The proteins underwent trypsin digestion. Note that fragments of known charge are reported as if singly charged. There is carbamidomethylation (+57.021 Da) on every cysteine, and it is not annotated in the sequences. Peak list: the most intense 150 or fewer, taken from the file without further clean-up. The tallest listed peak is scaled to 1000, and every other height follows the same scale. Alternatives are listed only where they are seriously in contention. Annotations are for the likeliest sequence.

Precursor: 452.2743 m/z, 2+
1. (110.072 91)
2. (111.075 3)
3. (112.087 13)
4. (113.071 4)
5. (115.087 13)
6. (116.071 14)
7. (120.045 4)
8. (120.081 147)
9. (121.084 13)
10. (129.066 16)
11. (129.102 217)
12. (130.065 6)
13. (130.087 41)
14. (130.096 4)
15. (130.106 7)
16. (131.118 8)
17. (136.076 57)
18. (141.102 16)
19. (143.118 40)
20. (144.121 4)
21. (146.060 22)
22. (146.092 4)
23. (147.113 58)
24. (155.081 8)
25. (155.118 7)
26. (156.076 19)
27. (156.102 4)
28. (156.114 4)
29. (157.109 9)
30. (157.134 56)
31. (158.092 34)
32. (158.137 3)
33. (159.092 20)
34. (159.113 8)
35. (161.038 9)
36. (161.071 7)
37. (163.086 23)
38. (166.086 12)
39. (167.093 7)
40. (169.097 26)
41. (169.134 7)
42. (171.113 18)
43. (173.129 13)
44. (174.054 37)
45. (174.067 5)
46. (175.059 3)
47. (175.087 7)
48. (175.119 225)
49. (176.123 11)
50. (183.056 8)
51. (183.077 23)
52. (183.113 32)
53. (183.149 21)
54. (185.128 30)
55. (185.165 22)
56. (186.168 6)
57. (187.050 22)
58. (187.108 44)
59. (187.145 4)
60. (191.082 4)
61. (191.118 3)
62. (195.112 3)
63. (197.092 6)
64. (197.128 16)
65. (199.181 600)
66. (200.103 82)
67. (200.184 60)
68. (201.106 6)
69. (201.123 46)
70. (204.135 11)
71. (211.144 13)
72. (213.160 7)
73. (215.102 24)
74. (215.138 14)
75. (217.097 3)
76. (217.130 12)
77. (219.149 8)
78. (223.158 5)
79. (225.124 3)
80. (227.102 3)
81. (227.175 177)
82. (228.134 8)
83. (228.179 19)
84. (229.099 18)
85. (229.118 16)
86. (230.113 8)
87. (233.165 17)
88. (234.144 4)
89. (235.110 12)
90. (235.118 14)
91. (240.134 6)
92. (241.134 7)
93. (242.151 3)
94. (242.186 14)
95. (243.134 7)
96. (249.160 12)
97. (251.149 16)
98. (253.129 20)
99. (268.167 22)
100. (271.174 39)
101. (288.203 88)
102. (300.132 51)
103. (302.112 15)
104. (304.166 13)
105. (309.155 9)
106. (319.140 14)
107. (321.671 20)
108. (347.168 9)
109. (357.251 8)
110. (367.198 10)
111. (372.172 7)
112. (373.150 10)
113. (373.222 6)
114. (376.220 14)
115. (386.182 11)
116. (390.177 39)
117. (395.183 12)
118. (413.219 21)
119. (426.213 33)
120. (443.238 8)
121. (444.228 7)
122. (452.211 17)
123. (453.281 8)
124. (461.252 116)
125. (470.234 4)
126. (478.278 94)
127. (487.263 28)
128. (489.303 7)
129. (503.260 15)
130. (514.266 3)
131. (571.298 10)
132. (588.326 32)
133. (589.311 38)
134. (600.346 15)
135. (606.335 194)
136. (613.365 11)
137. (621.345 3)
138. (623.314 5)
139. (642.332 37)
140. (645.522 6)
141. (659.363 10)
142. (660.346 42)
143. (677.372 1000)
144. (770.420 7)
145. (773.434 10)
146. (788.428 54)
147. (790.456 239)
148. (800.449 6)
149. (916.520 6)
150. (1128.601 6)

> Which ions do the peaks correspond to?
* 175.119 = y1 +R
* 288.203 = y2 +L
* 478.278 = y3 +W[+3.9949]
* 606.335 = y4 +Q
* 677.372 = y5 +A
* 790.456 = y6 +L
* 227.175 = b2 +LL
* 157.109 = y1-H2O
* 158.092 = y1-NH3
* 271.174 = y2-NH3
* 461.252 = y3-NH3
* 588.326 = y4-H2O
* 589.311 = y4-NH3
* 660.346 = y5-NH3
* 773.434 = y6-NH3
* 199.181 = a2
* 157.134 = internal LA-CO
* 185.128 = internal LA
* 200.103 = internal AQ
* 304.166 = internal W[+3.9949]L
* 319.140 = internal QW[+3.9949]
* 390.177 = internal AQW[+3.9949]
* 503.260 = internal LAQW[+3.9949]
* 112.087 = immonium R-NH3
* 159.092 = immonium W
* 158.137 = internal LA-CO isotope
* 176.123 = y1 isotope
* 200.184 = a2 isotope
* 201.106 = internal AQ isotope
* 228.179 = b2 isotope

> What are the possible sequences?
LLAQW[+3.9949]LR
Match confidence: probable, 90%

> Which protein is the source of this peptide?
DNA mismatch repair protein Msh2 (LOC118281754, A0A9R0DK74, Spodoptera frugiperda), residues 342 to 348 (not unique: other genes encoding it, 3).